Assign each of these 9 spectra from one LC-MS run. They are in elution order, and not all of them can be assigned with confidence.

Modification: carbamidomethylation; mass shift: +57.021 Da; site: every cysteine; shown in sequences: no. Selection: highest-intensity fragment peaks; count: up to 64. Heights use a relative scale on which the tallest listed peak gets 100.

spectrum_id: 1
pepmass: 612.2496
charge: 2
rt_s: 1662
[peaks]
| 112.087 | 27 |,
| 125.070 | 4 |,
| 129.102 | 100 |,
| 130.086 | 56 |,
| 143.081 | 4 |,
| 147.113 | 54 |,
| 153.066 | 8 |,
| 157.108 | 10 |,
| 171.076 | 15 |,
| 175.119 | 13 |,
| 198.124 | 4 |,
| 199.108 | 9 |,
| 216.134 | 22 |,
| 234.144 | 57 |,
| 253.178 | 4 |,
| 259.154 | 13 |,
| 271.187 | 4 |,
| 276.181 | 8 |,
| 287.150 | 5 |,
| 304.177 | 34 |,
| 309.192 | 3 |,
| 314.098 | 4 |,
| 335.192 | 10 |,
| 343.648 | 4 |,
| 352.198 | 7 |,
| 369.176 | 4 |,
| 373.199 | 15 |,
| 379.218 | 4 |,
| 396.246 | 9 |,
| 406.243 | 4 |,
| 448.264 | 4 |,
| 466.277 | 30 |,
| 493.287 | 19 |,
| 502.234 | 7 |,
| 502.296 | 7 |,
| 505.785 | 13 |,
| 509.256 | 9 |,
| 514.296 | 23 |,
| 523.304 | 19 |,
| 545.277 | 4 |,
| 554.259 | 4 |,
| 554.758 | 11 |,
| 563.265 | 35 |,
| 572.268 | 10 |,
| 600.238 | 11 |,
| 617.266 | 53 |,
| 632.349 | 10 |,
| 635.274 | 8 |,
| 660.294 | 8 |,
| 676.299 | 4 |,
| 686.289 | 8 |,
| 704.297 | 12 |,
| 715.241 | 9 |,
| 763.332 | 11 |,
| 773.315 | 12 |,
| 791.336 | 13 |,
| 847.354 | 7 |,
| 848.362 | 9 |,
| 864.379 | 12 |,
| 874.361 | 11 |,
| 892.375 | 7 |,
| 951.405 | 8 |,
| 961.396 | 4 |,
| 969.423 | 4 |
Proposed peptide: RFS[Phospho]EDSSTSK
Reliability: high
Modified residues: phosphorylation on S3
Monoisotopic mass: 1222.4867 Da
Protein's organism: Homo sapiens
Ions assigned: 112.087 [Imm-R-NH3] | 129.102 [y1-H2O] | 130.086 [y1-NH3] | 147.113 [y1] | 216.134 [y2-H2O] | 234.144 [y2] | 276.181 [a2] | 287.150 [b2-NH3] | 304.177 [b2] | 335.192 [y3] | 373.199 [b3-H3PO4] | 509.256 [y5] | 563.265 [precursor-H3PO4 2+] | 617.266 [b5-H3PO4] | 704.297 [b6-H3PO4] | 715.241 [b5] | 791.336 [b7-H3PO4] | 892.375 [b8-H3PO4] | 969.423 [y9-H3PO4]

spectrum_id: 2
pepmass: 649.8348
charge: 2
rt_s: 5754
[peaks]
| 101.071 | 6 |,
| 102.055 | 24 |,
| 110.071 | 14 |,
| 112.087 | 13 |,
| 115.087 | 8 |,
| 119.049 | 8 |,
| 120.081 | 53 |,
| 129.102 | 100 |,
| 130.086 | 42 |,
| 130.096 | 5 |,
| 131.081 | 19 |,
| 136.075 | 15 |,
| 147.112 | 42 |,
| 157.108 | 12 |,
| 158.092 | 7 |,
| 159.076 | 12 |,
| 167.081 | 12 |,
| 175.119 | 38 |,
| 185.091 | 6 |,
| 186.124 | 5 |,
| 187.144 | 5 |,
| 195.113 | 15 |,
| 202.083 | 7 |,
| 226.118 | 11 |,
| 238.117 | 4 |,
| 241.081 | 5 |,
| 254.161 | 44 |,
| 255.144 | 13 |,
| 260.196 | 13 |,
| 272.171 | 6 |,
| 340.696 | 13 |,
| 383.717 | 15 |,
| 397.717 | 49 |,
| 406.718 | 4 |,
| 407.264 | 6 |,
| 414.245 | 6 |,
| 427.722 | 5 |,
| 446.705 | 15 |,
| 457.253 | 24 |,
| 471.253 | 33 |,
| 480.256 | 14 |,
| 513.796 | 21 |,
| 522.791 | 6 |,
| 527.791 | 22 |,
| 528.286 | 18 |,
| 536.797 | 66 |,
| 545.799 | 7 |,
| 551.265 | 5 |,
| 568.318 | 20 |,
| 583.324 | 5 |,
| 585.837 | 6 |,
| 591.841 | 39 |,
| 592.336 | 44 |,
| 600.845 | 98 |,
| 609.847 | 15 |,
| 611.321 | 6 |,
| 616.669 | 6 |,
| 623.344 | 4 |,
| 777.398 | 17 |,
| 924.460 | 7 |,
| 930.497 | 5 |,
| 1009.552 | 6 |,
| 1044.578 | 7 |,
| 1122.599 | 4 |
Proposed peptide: RPS[Phospho]RVSEFLK
Reliability: fairly high
Also possible: RPSRVS[Phospho]EFLK [very low]
The fragments leave the site open.
Modified residues: phosphorylation on S3
Monoisotopic mass: 1297.6544 Da
Protein's organism: Homo sapiens
Ions assigned for the leading candidate: 102.055 [Imm-E] | 112.087 [Imm-R-NH3] | 120.081 [Imm-F] | 129.102 [y1-H2O] | 130.086 [y1-NH3] | 147.112 [y1] | 254.161 [b2] | 260.196 [y2] | 397.717 [b7-H3PO4 2+] | 407.264 [y3] | 446.705 [b7 2+] | 471.253 [b8-H3PO4 2+] | 522.791 [y9-H3PO4 2+] | 527.791 [b9-H3PO4 2+] | 600.845 [precursor-H3PO4 2+] | 623.344 [y5] | 1044.578 [y9-H3PO4]

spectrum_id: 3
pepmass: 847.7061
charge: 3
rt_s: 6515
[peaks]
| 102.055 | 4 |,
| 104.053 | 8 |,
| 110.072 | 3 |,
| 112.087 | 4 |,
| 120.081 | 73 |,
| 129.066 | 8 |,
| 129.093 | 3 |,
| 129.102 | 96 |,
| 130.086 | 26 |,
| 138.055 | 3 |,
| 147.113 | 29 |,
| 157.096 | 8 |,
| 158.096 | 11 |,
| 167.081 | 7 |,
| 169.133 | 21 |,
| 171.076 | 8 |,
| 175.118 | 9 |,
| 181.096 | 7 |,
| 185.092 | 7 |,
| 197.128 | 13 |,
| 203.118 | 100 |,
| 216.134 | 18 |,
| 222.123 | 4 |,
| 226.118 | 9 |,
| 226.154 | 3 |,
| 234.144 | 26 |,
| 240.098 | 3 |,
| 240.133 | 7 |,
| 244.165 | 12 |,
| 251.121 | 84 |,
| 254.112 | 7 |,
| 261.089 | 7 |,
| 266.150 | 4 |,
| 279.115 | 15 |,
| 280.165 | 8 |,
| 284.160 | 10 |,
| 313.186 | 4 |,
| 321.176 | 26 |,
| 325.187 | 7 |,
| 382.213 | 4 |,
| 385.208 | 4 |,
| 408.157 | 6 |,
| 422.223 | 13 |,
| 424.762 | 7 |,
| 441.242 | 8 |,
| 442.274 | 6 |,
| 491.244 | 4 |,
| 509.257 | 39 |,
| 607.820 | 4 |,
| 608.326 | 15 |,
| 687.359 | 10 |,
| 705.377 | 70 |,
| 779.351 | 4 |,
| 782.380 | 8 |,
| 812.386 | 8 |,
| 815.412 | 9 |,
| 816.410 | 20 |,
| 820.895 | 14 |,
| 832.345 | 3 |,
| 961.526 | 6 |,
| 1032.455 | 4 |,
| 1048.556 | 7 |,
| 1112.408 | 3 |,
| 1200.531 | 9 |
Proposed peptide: FMEQSRS[Phospho]PSVS[Phospho]PSKQPVSTSSK
Reliability: medium
Also possible: FMEQSRSPS[Phospho]VS[Phospho]PSKQPVSTSSK [very low]
The fragments leave the site open.
Protein's organism: Homo sapiens
Ions assigned for the leading candidate: 102.055 [Imm-E] | 104.053 [Imm-M] | 112.087 [Imm-R-NH3] | 120.081 [Imm-F] | 129.102 [y1-H2O] | 130.086 [y1-NH3] | 147.113 [y1] | 157.096 [internal PS-CO] | 167.081 [internal PS-H2O] | 169.133 [internal PV-CO] | 185.092 [internal PS] | 197.128 [internal PV] | 216.134 [y2-H2O] | 226.118 [internal QP] | 234.144 [y2] | 251.121 [a2] | 261.089 [internal ME] | 266.150 [internal PSV-H2O] | 279.115 [b2] | 284.160 [internal PSV] | 313.186 [internal PSK] | 321.176 [y3] | 325.187 [internal QPV] | 385.208 [internal PVST] | 408.157 [b3] | 422.223 [y4] | 441.242 [internal PSKQ] | 491.244 [y5-H2O] | 509.257 [y5] | 607.820 [y12-H3PO4 2+] | 608.326 [y6] | 687.359 [y7-H2O] | 705.377 [y7] | 779.351 [b6] | 816.410 [y8-NH3] | 961.526 [y9] | 1032.455 [b9-H3PO4] | 1048.556 [y10] | 1112.408 [b9-H2O]

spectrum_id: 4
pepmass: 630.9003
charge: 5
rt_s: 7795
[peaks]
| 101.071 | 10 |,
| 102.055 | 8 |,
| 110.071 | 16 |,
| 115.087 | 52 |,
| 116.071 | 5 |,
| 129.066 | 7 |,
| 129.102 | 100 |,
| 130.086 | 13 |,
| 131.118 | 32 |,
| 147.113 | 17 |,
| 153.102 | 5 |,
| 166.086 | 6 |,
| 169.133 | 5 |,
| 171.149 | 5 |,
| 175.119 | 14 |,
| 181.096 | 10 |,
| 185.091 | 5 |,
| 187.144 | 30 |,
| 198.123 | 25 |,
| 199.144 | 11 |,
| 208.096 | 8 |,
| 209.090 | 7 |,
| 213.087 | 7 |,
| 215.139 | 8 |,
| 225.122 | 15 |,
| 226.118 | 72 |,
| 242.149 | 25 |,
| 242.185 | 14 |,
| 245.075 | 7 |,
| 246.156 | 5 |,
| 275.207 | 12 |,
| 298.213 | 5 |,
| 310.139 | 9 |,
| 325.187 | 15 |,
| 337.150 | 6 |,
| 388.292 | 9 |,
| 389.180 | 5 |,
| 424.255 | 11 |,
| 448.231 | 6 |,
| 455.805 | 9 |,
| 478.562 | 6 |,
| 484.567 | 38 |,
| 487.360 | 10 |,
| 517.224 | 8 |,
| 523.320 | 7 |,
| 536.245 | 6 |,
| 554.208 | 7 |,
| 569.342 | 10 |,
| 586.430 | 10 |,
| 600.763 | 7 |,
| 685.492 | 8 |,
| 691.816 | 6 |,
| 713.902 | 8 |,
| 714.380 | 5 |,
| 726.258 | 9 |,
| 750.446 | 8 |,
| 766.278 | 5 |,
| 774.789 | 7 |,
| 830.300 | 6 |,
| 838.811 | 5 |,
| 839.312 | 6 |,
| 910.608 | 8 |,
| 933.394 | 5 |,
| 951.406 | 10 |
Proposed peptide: IQPQPPDEDGDHS[Phospho]DKEDEQPQVVVLKK
Reliability: fairly high
Modified residues: phosphorylation on S13
Monoisotopic mass: 3149.4554 Da
Protein's organism: Homo sapiens
Ions assigned: 101.071 [Imm-Q] | 102.055 [Imm-E] | 110.071 [Imm-H] | 129.102 [y1-H2O] | 130.086 [y1-NH3] | 147.113 [y1] | 225.122 [b2-NH3] | 242.149 [b2] | 275.207 [y2] | 388.292 [y3] | 455.805 [y8 2+] | 487.360 [y4] | 586.430 [y5] | 685.492 [y6] | 910.608 [y8]

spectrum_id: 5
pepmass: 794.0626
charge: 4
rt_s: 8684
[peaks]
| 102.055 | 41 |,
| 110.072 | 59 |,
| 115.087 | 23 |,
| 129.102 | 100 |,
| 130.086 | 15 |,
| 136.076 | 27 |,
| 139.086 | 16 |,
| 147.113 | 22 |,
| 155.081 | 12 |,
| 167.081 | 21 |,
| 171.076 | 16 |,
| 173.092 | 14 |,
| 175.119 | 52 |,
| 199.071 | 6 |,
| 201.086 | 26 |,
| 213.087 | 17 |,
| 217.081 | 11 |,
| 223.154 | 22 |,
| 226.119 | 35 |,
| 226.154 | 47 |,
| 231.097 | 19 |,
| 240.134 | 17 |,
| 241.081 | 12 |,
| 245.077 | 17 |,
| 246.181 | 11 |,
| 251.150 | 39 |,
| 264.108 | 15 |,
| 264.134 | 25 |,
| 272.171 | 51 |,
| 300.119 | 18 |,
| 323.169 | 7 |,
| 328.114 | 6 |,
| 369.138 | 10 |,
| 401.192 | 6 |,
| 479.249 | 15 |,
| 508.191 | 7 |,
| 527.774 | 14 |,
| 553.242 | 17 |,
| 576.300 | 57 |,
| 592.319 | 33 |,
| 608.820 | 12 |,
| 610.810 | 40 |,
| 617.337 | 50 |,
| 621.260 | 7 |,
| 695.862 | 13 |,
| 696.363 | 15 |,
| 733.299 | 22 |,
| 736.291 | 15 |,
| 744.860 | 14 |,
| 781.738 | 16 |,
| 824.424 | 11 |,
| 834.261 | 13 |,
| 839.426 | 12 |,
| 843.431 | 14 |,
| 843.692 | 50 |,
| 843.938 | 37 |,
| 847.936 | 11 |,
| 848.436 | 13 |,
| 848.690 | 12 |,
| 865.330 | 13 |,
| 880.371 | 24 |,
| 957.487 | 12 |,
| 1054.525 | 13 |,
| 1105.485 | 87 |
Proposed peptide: HLGS[Phospho]EDDETNDEESSTEIPQFSSCSHR
Reliability: fairly high
Modified residues: phosphorylation on S4
Monoisotopic mass: 3172.2201 Da
Protein's organism: Homo sapiens
Ions assigned: 102.055 [Imm-E] | 110.072 [Imm-H] | 175.119 [y1] | 223.154 [a2] | 251.150 [b2] | 553.242 [y9 2+] | 621.260 [b6-H3PO4] | 733.299 [y6] | 736.291 [b7-H3PO4] | 834.261 [b7] | 865.330 [b8-H3PO4] | 880.371 [y7] | 1105.485 [y9]

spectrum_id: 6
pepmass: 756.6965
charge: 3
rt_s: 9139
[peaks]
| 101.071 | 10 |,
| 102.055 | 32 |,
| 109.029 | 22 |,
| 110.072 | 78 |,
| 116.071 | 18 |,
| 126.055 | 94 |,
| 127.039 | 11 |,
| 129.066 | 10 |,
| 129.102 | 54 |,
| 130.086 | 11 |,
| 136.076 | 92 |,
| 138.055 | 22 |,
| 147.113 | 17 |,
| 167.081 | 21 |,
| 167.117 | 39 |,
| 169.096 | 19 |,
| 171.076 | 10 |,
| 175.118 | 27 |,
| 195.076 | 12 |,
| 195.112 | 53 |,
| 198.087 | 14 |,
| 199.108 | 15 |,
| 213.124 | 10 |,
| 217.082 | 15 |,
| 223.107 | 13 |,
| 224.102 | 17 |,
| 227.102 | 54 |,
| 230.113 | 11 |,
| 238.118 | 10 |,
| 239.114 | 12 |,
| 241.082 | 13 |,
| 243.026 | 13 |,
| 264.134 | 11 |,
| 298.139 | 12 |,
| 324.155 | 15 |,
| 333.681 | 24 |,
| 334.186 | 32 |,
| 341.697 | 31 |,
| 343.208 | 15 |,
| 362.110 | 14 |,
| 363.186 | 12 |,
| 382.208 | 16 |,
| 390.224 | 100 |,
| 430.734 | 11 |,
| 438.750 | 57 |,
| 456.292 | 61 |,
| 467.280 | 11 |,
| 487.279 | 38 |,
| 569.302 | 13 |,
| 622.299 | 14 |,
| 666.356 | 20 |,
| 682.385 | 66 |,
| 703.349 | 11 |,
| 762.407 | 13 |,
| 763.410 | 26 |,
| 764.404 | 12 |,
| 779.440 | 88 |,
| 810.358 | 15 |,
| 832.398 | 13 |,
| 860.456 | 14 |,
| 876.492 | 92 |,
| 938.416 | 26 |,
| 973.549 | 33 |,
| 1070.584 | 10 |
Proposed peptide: YSTLHTQS[Phospho]AEPPPPPEPARI
Reliability: low
Also possible: YS[Phospho]TLHTQSAEPPPPPEPARI [very low]; YSTLHT[Phospho]QSAEPPPPPEPARI [very low]; YST[Phospho]LHTQSAEPPPPPEPARI [very low]
The fragments leave the site open.
Protein's organism: Homo sapiens
Ions assigned for the leading candidate: 101.071 [Imm-Q] | 102.055 [Imm-E] | 110.072 [Imm-H] | 136.076 [Imm-Y] | 167.117 [internal PP-CO] | 169.096 [internal PA] | 195.112 [internal PP] | 199.108 [internal EP-CO] | 223.107 [a2] | 227.102 [internal EP] | 230.113 [internal TQ] | 239.114 [internal HT] | 298.139 [internal AEP] | 324.155 [a3] | 341.697 [y6 2+] | 390.224 [y7 2+] | 438.750 [y8 2+] | 456.292 [y4] | 487.279 [y9 2+] | 682.385 [y6] | 703.349 [b6] | 762.407 [y7-NH3] | 779.440 [y7] | 876.492 [y8] | 973.549 [y9]

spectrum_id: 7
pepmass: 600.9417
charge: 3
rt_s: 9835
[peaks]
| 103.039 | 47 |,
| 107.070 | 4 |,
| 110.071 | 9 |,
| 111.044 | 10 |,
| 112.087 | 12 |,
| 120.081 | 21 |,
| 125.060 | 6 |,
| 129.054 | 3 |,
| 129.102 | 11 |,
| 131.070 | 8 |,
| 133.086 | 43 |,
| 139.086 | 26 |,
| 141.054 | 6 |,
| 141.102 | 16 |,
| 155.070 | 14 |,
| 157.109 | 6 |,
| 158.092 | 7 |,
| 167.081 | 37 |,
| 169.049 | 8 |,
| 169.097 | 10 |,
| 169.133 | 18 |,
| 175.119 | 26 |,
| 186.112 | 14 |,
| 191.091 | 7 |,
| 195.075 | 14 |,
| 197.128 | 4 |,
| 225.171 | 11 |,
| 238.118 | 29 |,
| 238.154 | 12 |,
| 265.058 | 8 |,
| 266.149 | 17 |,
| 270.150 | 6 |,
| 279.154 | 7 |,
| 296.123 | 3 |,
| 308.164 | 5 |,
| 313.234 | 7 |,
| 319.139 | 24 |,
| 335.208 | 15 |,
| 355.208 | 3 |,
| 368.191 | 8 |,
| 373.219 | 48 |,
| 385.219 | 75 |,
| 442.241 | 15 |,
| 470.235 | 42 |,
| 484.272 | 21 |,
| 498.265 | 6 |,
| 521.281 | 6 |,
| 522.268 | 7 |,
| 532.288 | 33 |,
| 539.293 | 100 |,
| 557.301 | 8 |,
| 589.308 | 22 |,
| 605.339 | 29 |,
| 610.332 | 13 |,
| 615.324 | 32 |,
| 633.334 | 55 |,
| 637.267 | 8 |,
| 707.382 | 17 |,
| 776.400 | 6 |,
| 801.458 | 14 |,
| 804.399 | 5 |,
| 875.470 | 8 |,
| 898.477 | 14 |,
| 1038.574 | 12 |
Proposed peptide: RIDFTPVS[Phospho]PAPS[Phospho]PTR
Reliability: high
Modified residues: phosphorylation on S8 and phosphorylation on S12
Monoisotopic mass: 1799.8009 Da
Protein's organism: Homo sapiens
Ions assigned: 112.087 [Imm-R-NH3] | 120.081 [Imm-F] | 141.102 [internal PA-CO] | 157.109 [y1-H2O] | 158.092 [y1-NH3] | 169.097 [internal PA] | 169.133 [internal PV-CO] | 175.119 [y1] | 197.128 [internal PV] | 265.058 [internal S[Phospho]P] | 266.149 [internal PAP] | 270.150 [y5-H3PO4 2+] | 308.164 [b5-H2O 2+] | 319.139 [y5 2+] | 355.208 [y3-H2O] | 368.191 [b3-NH3] | 373.219 [y3] | 385.219 [b3] | 442.241 [y4-H3PO4] | 498.265 [b9-H3PO4 2+] | 532.288 [b4] | 539.293 [y5-H3PO4] | 605.339 [a5] | 610.332 [y6-H3PO4] | 615.324 [b5-H2O] | 633.334 [b5] | 637.267 [y5] | 707.382 [y7-H3PO4] | 898.477 [b8-H3PO4]

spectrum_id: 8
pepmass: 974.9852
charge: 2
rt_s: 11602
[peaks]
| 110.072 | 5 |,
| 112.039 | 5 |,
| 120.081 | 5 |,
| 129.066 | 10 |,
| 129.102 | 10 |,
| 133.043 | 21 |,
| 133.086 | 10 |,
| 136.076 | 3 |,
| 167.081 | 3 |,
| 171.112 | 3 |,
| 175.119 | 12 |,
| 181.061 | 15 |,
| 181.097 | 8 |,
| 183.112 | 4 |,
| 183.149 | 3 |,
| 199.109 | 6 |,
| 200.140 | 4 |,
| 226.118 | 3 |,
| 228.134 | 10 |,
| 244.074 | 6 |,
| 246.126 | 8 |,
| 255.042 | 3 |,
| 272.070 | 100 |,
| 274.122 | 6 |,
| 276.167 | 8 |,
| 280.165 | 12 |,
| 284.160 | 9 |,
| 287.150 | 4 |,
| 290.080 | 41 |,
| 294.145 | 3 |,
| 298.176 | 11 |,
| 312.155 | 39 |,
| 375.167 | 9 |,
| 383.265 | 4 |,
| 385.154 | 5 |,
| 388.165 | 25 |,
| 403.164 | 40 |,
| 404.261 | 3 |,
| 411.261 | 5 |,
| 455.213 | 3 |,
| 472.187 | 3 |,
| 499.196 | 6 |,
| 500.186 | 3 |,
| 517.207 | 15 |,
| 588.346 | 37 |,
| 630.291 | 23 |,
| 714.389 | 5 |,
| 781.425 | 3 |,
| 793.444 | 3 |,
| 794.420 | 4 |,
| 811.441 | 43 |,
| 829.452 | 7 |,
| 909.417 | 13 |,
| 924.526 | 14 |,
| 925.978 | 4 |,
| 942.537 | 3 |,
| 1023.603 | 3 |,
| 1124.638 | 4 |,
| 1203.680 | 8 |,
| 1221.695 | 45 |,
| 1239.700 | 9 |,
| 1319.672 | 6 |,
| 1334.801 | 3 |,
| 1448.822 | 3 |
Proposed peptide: [Acetyl]-SCINLPTVLPGS[Phospho]PSKTR
Reliability: high
Modified residues: acetylation on the N-terminus and phosphorylation on S12
Monoisotopic mass: 1947.9489 Da
Protein's organism: Homo sapiens
Ions assigned: 133.043 [Imm-C(cam)] | 171.112 [internal PT-CO] | 175.119 [y1] | 181.097 [internal PT-H2O] | 199.109 [internal PT] | 200.140 [internal IN-CO] | 228.134 [internal IN] | 246.126 [internal CI-CO] | 272.070 [b2-H2O] | 274.122 [internal CI] | 276.167 [y2] | 280.165 [internal PTV-H2O] | 290.080 [b2] | 298.176 [internal PTV] | 375.167 [a3] | 385.154 [b3-H2O] | 388.165 [internal CIN] | 403.164 [b3] | 404.261 [y3] | 411.261 [internal LPTV] | 455.213 [y8 2+] | 499.196 [b4-H2O] | 517.207 [b4] | 588.346 [y5] | 630.291 [b5] | 714.389 [y7-H3PO4] | 811.441 [y8-H3PO4] | 909.417 [y8] | 924.526 [y9-H3PO4] | 1023.603 [y10-H3PO4] | 1124.638 [y11-H3PO4] | 1221.695 [y12-H3PO4] | 1319.672 [y12] | 1448.822 [y14-H3PO4]

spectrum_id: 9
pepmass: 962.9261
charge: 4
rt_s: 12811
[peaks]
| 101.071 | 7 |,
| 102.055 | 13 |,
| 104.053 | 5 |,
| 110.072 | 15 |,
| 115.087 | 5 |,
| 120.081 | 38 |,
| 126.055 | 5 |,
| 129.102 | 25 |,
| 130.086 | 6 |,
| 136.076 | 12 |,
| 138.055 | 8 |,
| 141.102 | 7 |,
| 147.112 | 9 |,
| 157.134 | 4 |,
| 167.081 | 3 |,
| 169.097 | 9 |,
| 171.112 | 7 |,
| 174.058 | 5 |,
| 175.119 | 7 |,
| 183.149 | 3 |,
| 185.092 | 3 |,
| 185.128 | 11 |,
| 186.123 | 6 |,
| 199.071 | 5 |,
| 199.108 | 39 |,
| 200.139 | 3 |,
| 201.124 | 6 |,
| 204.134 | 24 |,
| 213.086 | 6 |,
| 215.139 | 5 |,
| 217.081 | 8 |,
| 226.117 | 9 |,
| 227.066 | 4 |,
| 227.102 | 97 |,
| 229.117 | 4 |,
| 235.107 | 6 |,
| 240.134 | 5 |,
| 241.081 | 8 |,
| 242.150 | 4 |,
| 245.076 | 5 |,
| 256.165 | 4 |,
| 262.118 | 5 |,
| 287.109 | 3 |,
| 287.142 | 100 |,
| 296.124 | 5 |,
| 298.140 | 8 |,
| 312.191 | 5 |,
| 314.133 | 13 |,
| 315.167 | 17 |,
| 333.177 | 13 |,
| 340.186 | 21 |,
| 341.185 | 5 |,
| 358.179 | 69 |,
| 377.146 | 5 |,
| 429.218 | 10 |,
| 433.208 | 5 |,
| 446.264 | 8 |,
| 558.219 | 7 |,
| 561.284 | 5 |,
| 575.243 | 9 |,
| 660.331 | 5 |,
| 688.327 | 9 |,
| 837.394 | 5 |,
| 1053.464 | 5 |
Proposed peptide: [Acetyl]-MIAAPEIPTDFNLLQESETHFS[Phospho]SDTDFEDIEGK
Reliability: very low
Also possible: [Acetyl]-MIAAPEIPTDFNLLQESETHFSS[Phospho]DTDFEDIEGK [very low]; [Acetyl]-MIAAPEIPTDFNLLQES[Phospho]ETHFSSDTDFEDIEGK [very low]; [Acetyl]-MIAAPEIPTDFNLLQESET[Phospho]HFSSDTDFEDIEGK [very low]
The fragments leave the site open.
Ions assigned for the leading candidate: 101.071 [Imm-Q] | 102.055 [Imm-E] | 104.053 [Imm-M] | 110.072 [Imm-H] | 120.081 [Imm-F] | 129.102 [y1-H2O] | 130.086 [y1-NH3] | 141.102 [internal AP-CO] | 147.112 [y1] | 157.134 [internal IA-CO] | 169.097 [internal AP] | 171.112 [internal PT-CO] | 174.058 [b1] | 185.128 [internal IA] | 186.123 [y2-H2O] | 199.071 [internal TD-H2O] | 199.108 [internal PT] | 201.124 [internal DI-CO] | 204.134 [y2] | 217.081 [internal TD] | 227.066 [internal ED-H2O] | 227.102 [internal PE] | 229.117 [internal DI] | 240.134 [internal AAP] | 242.150 [internal LQ] | 245.076 [internal ED] | 256.165 [internal IAA] | 262.118 [internal FN] | 287.142 [b2] | 296.124 [internal PTD-H2O] | 298.140 [internal APE] | 312.191 [internal IPT] | 314.133 [internal PTD] | 315.167 [y3-H2O] | 333.177 [y3] | 340.186 [internal PEI] | 358.179 [b3] | 377.146 [internal DFN] | 429.218 [b4] | 446.264 [y4] | 561.284 [y5] | 575.243 [internal PTDFN] | 688.327 [internal PTDFNL] | 837.394 [y7] | 1053.464 [y9]

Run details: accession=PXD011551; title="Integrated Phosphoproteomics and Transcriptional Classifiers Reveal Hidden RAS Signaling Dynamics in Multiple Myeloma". This sample is of Homo sapiens origin. The sample: health: multiple myeloma; strain: MM.1S; extract: phosphopeptide enrichment (Fe3+-IMAC). Proteins were subjected to digestion with trypsin. Measured on Q Exactive Plus (HCD).